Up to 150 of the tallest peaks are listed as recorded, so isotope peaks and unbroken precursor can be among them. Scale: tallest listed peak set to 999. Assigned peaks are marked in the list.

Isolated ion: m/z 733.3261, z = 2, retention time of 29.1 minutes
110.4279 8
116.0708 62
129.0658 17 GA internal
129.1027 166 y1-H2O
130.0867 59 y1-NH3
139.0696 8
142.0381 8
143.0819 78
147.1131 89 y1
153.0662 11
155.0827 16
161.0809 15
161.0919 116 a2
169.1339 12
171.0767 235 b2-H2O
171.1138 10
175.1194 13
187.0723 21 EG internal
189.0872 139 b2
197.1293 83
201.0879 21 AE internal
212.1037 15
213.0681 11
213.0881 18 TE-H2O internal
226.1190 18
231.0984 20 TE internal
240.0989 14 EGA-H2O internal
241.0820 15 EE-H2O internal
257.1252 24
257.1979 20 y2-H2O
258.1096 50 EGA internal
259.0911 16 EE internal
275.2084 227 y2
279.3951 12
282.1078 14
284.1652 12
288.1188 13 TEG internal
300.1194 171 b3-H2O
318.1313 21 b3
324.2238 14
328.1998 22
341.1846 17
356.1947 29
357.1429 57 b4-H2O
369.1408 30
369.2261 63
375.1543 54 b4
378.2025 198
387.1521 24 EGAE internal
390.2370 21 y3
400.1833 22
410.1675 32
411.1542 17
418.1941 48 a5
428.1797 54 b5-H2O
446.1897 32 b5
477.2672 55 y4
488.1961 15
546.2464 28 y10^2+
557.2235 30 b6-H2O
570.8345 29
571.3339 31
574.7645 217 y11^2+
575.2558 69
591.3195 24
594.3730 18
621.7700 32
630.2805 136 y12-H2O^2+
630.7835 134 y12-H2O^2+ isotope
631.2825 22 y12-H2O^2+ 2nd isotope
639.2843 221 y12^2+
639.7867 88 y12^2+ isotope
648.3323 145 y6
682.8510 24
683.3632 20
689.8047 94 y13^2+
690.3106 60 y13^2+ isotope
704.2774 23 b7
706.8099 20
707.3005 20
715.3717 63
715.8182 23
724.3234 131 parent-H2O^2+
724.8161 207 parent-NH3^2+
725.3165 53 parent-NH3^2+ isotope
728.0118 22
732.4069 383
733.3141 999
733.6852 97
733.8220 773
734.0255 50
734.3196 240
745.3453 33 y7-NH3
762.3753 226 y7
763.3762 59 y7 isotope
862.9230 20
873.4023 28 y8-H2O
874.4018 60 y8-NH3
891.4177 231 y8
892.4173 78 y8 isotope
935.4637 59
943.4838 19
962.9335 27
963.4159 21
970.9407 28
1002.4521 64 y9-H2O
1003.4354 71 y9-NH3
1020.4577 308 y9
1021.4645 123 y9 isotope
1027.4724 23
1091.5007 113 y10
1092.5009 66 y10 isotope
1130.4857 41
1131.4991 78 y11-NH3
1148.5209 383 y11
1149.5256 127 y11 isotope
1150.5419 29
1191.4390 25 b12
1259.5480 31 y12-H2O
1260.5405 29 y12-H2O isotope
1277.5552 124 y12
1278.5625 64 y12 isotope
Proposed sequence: STEGAEENGNSDKK
ID confidence: confident, 99%
Next best: none close
Elemental formula: C56H92N18O28 | Calculated mass: 1464.6328 Da | Intensity explained: 58% | Backbone bonds with an ion: 12 of 13 | Source protein: Protein phosphatase 1G (PPM1G, O15355) | Protein's organism: Homo sapiens

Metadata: The analysed material came from Homo sapiens. Fragmentation technique: HCD.